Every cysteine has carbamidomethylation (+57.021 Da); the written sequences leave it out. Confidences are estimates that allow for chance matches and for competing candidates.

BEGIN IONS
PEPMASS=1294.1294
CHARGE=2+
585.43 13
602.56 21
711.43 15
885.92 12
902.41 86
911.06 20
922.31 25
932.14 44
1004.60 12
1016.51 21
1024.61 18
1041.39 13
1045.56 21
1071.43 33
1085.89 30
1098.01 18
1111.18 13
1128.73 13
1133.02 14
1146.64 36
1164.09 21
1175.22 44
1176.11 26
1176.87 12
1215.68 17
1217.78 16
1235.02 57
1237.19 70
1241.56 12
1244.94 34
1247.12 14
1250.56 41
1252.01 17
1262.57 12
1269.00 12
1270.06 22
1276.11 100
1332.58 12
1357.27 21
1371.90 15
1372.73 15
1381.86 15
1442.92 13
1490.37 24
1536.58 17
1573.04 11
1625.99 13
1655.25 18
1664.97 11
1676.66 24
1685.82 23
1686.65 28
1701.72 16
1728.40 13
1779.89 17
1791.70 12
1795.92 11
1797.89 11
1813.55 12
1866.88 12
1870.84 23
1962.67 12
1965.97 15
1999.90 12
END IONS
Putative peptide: VEGSSEQGQNSLDQIIENSVSPAAK - 0.90
Theoretical neutral mass: 2586.2409 Da
Matched peaks: {"y9 or b9": 902.41, "b10": 1016.51, "y11": 1128.73, "y24^2": 1244.94, "y16 or b16": 1685.82, "y17-18": 1795.92, "b17-17": 1797.89, "y18": 1870.84}

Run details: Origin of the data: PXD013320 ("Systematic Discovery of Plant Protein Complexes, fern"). This sample is of Ceratopteris richardii origin. Experimental condition: run type: fraction series; material: frond extract; extract: native extract, size exclusion chromatography. Proteins were cut into peptides with trypsin. The instrument in this experiment was Orbitrap Fusion. MS2 resolution: low (0.5 m/z tolerance).